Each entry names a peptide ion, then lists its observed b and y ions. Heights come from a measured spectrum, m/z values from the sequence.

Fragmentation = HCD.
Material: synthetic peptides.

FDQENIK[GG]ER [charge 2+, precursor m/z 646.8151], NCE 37
175.119 460 y1
263.103 250 b2
304.162 340 y2
391.161 160 b3
546.299 989 y3
659.383 480 y4
773.426 999 y5
902.469 939 y6
1030.528 430 y7
1145.555 330 y8

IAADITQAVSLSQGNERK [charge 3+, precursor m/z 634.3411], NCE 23
185.128 250 b2
256.166 40 b3
371.193 70 b4
484.277 20 b5
594.820 30 y11^2+
658.849 50 y12^2+
709.373 280 y13^2+
765.915 120 y14^2+
823.429 220 y15^2+
858.947 999 y16^2+
894.466 470 y17^2+
1018.528 10 y9

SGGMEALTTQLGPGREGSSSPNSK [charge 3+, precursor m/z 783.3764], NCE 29
145.061 84 b2
147.113 84 y1
202.082 421 b3
234.145 137 y2
333.123 116 b4
348.188 32 y3
445.241 221 y4
462.165 116 b5
532.273 53 y5
533.202 116 b6
601.792 137 y12^2+
619.305 53 y6
630.302 431 y13^2+
646.286 53 b7
686.844 200 y14^2+
706.337 53 y7
747.334 42 b8
750.874 137 y15^2+
763.358 53 y8
793.386 42 b16^2+
801.398 410 y16^2+
851.921 999 y17^2+
892.401 53 y9
908.463 747 y18^2+
943.982 610 y19^2+
1008.503 442 y20^2+
1074.024 53 y21^2+
1102.534 53 y22^2+
1202.576 95 y12
1259.597 242 y13
1372.682 95 y14

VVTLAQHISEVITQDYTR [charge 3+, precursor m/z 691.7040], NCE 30
175.119 110 y1
199.144 440 b2
276.167 50 y2
300.192 90 b3
341.661 20 y5^2+
392.185 90 y6^2+
439.230 160 y3
448.727 20 y7^2+
539.798 100 b10^2+
554.257 250 y4
682.315 350 y5
731.370 240 y12^2+
749.430 30 b7
783.363 999 y6
795.400 60 y13^2+
830.918 160 y14^2+
862.515 90 b8
887.460 150 y15^2+
896.447 410 y7
937.984 979 y16^2+
949.547 20 b9
987.518 120 y17^2+
995.516 130 y8
1078.589 290 b10
1124.558 80 y9
1177.658 290 b11
1211.590 370 y10
1290.742 40 b12
1324.674 110 y11
1461.733 30 y12